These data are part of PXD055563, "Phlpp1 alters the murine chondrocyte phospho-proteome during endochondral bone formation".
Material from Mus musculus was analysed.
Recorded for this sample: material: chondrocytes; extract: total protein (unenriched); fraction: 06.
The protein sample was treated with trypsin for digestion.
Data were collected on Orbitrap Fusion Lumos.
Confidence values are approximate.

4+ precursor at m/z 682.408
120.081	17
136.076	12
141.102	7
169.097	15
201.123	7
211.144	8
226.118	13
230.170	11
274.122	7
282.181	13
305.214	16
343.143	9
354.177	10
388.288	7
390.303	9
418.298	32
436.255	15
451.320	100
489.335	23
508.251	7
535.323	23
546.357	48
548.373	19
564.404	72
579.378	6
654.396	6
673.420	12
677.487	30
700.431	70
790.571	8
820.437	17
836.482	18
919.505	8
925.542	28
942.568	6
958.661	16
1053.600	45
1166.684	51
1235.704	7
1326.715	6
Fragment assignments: 141.10: internal PA-CO, 169.10: internal PA, 201.12: internal IS, 226.12: internal PQ, 274.12: internal LC[+57.0215], 282.18: internal PAL, 305.21: whole tag, 354.18: internal PQQ, 390.30: a1, 418.30: b1, 451.32: y1, 489.34: b2, 508.25: internal PGPQQ, 546.36: b3, 564.40: y2, 677.49: y3, 700.43: b5, 790.57: y4, 925.54: b7, 958.66: y6, 1053.60: b8, 1166.68: b9, 1326.72: b10
Match: [+304.2071]-IAGPGPQQLC[+57.0215]ISLEPALLLK[+304.2071] [confident]
Chemical formula: C112[13C]14H214N26[15N]4O33S
Theoretical neutral mass: 2725.6061 Da
Protein match: Tensin-2 (Tns2, Q8CGB6)
Taxon: Mus musculus
Neutral mass: 2725.603 Da